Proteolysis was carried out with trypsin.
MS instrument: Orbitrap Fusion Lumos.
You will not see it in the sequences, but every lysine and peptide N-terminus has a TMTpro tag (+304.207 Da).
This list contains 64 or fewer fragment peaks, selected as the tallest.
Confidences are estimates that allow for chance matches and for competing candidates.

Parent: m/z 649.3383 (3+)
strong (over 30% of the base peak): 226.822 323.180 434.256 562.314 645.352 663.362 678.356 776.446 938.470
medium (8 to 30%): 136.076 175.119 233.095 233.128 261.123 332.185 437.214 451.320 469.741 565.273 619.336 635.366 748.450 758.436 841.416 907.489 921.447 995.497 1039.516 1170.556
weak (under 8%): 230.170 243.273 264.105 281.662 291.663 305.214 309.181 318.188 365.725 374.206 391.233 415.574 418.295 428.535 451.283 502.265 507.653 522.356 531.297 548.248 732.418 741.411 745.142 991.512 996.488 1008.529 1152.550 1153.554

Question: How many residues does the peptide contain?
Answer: 13 residues long.

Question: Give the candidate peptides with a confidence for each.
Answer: EQTLMTPYLQFDR
Match confidence: 0.99

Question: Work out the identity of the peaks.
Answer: 136.08 is immonium Y, 175.12 is y1, 233.10 is internal MT, 233.13 is internal PY-CO, 261.12 is internal PY, 305.21 is tag ion, 374.21 is internal PYL, 434.26 is b1, 437.21 is y3, 469.74 is y7++, 502.27 is internal PYLQ, 548.25 is y4-NH3, 562.31 is b2, 565.27 is y4, 635.37 is a3, 645.35 is b3-H2O, 663.36 is b3, 678.36 is y5, 748.45 is a4, 758.44 is b4-H2O, 776.45 is b4, 841.42 is y6, 907.49 is b5, 921.45 is y7-NH3, 938.47 is y7, 991.51 is b6-NH3, 1008.53 is b6, 1039.52 is y8, 1152.55 is y9-H2O, 1153.55 is y9-H2O isotope, 1170.56 is y9